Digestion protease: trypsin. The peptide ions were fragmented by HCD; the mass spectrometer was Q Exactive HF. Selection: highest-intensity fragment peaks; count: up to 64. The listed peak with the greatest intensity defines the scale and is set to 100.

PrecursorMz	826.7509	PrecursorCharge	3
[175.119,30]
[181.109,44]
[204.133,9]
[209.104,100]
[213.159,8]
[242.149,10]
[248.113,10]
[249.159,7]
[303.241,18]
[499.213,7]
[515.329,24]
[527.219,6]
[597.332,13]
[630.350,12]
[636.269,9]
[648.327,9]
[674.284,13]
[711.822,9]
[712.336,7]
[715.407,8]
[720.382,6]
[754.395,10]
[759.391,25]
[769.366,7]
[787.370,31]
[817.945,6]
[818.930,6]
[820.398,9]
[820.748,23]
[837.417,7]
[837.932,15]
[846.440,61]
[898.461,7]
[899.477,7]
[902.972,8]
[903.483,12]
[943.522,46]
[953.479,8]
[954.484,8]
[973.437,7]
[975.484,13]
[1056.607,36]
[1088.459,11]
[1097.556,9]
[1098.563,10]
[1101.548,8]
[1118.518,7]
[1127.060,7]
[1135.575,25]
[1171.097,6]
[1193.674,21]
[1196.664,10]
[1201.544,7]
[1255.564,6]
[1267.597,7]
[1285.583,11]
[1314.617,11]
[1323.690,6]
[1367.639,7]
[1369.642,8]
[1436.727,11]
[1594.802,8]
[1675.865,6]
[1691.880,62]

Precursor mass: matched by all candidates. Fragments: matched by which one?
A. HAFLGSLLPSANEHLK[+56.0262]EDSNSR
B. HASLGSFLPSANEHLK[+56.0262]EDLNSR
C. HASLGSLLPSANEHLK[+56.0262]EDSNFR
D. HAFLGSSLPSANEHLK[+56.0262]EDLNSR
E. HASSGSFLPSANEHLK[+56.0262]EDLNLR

Answer: E

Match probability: 90%
Matched peaks:
209.10: b2
1691.88: y14
846.44: y14++
943.52: y7
181.11: a2
1056.61: y8
787.37: b8
175.12: y1
1135.58: y20++
759.39: y6
515.33: y4
820.75: p-H2O+++
1193.67: y9
837.93: y14-NH3++
597.33: y9++
674.28: b7
630.35: y5
1285.58: b13
1436.73: y11
754.40: y12++
711.82: b14++
636.27: int(PSANEH)
902.97: y15++
1594.80: y13
499.21: int(PSANE)
769.37: b8-H2O
973.44: b18-H2O++
1127.06: y20-NH3++
1171.10: y21++
527.22: b6